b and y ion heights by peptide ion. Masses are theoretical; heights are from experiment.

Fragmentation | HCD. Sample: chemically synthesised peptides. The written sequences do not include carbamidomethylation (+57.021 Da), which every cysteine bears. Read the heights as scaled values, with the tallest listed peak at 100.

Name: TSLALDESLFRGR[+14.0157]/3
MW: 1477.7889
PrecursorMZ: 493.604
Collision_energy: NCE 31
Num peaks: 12
189.087 12 b2
189.135 1 y1
246.156 1 y2
302.171 3 b3
373.208 1 b4
375.224 7 y6^2
439.746 29 y7^2
497.259 20 y8^2
553.801 50 y9^2
589.320 100 y10^2
645.862 76 y11^2
689.378 24 y12^2

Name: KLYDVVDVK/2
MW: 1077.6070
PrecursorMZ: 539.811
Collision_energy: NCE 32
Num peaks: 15
147.113 41 y1
242.186 12 b2
246.181 100 y2
361.208 20 y3
405.250 5 b3
460.277 13 y4
520.277 12 b4
559.345 17 y5
619.345 18 b5
674.372 18 y6
718.413 8 b6
833.440 59 b7
837.435 86 y7
932.509 8 b8
950.519 45 y8

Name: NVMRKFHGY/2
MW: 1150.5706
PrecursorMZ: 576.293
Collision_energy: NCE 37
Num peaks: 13
182.081 99 y1
214.119 36 b2
239.103 22 y2
376.162 50 y3
457.245 100 b7^2
485.756 16 b8^2
501.260 19 b4
519.271 12 y8^2
629.355 40 b5
776.424 42 b6
807.426 12 y6
913.482 16 b7
938.466 69 y7

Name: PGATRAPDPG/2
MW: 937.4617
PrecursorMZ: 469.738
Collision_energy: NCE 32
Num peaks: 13
155.081 22 b2
173.092 96 y2
226.119 7 b3
277.656 6 b6^2
326.182 4 b7^2
383.696 45 b8^2
483.267 9 b5
554.305 10 b6
612.310 18 y6
713.358 10 y7
766.384 100 b8
784.395 17 y8
841.416 81 y9

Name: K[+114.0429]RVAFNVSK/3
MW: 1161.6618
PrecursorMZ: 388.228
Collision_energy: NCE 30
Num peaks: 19
147.113 37 y1
167.110 2 y3^2
200.127 2 b2^2
224.132 2 y4^2
234.145 100 y2
297.666 7 y5^2
333.213 35 y3
358.714 7 b5^2
399.246 2 b2
415.735 2 b6^2
447.256 56 y4
460.769 8 y8^2
569.352 6 b4
594.325 34 y5
665.362 9 y6
716.420 30 b5
764.430 2 y7
830.463 7 b6
920.531 4 y8

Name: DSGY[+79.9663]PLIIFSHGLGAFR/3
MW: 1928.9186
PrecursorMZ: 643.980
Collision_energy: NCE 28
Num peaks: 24
175.119 1 y1
203.066 7 b2
260.088 10 b3
322.187 1 y2
379.209 6 y7^2
422.725 4 y8^2
450.246 5 y4
496.259 12 y9^2
503.117 21 b4
552.801 24 y10^2
563.330 3 y5
609.343 23 y11^2
620.352 17 y6
665.885 9 y12^2
713.254 2 b6
714.411 100 y13^2
757.410 9 y7
835.926 7 y14^2
844.442 16 y8
864.437 11 y15^2
939.422 1 b8
991.511 23 y9
1104.595 18 y10
1217.679 5 y11

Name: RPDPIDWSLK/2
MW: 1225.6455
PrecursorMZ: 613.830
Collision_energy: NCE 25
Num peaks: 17
147.113 24 y1
254.161 16 b2
260.197 15 y2
347.229 9 y3
369.188 100 b3
440.719 2 b7^2
484.235 3 b8^2
533.308 58 y4
579.325 4 b5
648.335 3 y5
694.352 59 b6
858.472 60 y7
880.431 6 b7
967.463 17 b8
973.499 7 y8
1070.552 4 y9
1080.547 18 b9

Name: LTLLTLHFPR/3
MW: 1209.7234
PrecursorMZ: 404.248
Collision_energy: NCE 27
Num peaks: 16
175.119 7 y1
215.139 78 b2
272.172 28 y2
278.653 38 y4^2
328.223 19 b3
335.195 19 y5^2
385.719 58 y6^2
419.240 50 y3
442.261 89 y7^2
498.803 85 y8^2
542.355 2 b5
549.327 70 y9^2
556.299 84 y4
669.383 42 y5
770.431 100 y6
883.515 48 y7